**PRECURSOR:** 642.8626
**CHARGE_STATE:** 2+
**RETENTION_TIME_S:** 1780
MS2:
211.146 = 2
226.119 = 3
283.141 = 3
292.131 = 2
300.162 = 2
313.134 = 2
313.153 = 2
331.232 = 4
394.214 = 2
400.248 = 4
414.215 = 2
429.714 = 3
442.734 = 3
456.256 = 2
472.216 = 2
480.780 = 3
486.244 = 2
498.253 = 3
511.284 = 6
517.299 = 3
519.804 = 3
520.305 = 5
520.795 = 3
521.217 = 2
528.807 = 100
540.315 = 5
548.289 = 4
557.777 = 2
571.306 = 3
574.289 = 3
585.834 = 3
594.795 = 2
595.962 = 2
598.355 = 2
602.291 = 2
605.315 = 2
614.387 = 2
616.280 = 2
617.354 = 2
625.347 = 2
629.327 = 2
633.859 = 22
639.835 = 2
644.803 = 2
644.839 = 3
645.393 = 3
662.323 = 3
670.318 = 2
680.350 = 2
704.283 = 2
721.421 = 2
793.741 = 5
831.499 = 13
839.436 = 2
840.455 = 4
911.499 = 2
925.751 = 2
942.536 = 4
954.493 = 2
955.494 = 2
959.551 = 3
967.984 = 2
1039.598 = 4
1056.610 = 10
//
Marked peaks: 331.23 y3 +IAK, 517.30 y5 +DA, 645.39 y6 +K, 831.50 y8 +SV, 959.55 y9 +Q, 1056.61 y10 +P, 528.81 y10^2, 954.49 b9, 942.54 y9-17, 519.80 y10-18^2, 633.86 prec-18^2, 226.12 int PQ, 313.15 int PQS, 540.32 int PQSVK
Shortlist: {"EVPQSVKDAIAK": "99%"}
Error: +1.7 ppm; Explained intensity: 58%; Cleavages seen: 6 of 11; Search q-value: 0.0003; Precursor neutral mass: 1283.711 Da

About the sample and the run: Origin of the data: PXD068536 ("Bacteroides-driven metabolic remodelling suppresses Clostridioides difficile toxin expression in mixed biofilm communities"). Source organism: Phocaeicola dorei CL02T00C15. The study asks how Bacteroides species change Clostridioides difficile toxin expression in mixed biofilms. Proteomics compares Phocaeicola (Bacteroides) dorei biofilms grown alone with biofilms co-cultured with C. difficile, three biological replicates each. Conditions of this sample: strain: CL02T00C15; medium: SAB+ broth. The protease here was trypsin. Instrument = timsTOF Pro.